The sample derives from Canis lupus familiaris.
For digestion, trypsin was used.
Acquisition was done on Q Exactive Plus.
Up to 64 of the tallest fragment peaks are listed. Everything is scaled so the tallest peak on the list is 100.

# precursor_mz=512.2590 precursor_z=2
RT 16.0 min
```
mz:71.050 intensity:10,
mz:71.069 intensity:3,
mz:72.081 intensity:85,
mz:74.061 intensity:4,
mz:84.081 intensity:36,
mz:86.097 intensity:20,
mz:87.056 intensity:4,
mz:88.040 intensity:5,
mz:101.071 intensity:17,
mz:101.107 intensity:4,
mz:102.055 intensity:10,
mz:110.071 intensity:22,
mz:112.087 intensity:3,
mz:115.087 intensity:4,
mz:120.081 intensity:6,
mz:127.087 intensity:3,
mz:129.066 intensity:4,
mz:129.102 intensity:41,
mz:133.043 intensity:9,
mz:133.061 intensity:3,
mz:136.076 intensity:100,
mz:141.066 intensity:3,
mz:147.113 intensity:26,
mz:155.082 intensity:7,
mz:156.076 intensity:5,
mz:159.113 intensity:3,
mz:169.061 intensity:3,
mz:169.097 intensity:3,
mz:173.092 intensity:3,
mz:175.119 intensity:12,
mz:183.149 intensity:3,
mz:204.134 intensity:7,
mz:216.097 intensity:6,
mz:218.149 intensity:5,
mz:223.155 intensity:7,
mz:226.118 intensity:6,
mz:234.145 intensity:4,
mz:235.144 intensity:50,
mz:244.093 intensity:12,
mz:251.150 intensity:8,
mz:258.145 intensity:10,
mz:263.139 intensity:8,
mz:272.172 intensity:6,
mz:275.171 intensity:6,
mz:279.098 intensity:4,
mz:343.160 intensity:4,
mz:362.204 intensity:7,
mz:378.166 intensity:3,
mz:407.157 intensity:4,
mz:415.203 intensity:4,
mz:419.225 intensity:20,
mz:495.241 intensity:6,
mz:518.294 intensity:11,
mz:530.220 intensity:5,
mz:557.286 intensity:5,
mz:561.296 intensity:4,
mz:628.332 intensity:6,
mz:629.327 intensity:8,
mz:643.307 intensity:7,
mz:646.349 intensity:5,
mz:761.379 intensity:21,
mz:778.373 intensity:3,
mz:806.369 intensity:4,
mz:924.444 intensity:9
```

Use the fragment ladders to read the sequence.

Precursor (2+) at m/z 512.2590: neutral mass 1022.503 Da.

y series, read from the C-terminus, beginning at water plus a proton (19.018):
y1 147.113: +128.095 = K
y2 275.171: +128.058 = Q
y3 362.204: +87.033 = S
y4 419.225: +57.021 = G
y5 518.294: +99.069 = V
y6 646.349: +128.055 = Q
y7 761.379: +115.030 = D
y8 924.444: +163.065 = Y
How far from the last y ion to MH+? 99.07 = V

The b ladder begins at 1.007 (a proton) and is read from the N-terminus:
b2 263.139: +262.132 = a mass that would fit V + Y
b3 378.166: +115.027 = D

Answer: the peptide is VYDQVGSQK, with calculated mass 1022.503 Da.

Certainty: very strong
Interpreted peaks: 147.113 = y1+, 275.171 = y2+, 362.204 = y3+, 419.225 = y4+, 518.294 = y5+, 646.349 = y6+, 761.379 = y7+, 924.444 = y8+, 263.139 = b2+, 378.166 = b3+, 129.102 = y1-H2O+, 258.145 = y2-NH3+, 629.327 = y6-NH3+, 235.144 = a2+, 216.097 = int(SQ), 244.093 = int(DQ), 279.098 = int(YD), 343.160 = int(DQV), 407.157 = int(YDQ), 72.081 = imm(V), 84.081 = imm(K-NH3), 88.040 = imm(D), 101.071 = imm(Q), 101.107 = imm(K), 136.076 = imm(Y)